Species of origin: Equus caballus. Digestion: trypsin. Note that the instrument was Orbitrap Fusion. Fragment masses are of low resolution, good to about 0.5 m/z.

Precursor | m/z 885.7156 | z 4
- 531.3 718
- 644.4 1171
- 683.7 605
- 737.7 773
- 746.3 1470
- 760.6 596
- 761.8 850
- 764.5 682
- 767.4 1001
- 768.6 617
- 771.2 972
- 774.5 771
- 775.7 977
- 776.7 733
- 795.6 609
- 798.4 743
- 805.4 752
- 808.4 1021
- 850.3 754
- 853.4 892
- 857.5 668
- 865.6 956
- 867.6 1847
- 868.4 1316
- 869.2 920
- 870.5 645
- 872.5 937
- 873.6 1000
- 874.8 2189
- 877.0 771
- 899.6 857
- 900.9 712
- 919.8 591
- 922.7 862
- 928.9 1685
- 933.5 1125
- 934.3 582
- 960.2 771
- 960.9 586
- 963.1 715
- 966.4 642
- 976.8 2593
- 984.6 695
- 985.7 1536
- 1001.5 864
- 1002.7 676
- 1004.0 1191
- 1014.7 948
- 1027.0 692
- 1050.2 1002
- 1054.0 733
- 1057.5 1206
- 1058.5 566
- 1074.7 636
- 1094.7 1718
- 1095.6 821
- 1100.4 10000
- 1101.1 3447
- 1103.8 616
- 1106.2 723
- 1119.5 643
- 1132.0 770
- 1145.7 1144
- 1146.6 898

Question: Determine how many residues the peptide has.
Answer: A total of 30 residues.

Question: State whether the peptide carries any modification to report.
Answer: No, none.

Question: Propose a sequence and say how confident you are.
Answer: LQEEIEELKSNQELLQSQLAEKDSLIENLR (almost certain)

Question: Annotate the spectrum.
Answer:
531.3 → y4
644.4 → y5
808.4 → y14^2+
853.4 → b7-18
872.5 → y15^2+
928.9 → y16^2+ or b24^3+
963.1 → b16^2+
976.8 → y25^3+ or y17-18^2+
984.6 → b8
985.7 → y17^2+
1050.2 → y18^2+
1057.5 → y27^3+
1100.4 → y28^3+

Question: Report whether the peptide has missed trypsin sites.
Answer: The number of missed sites is 2: after K9 and K22.

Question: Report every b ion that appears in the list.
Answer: b8 and b16.

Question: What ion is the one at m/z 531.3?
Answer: At m/z 531.3 the ion is y4, which denotes the last 4 residues (ENLR), charge 1+.

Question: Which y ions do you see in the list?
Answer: y4, y5, y14, y15, y17, y18, y27 and y28.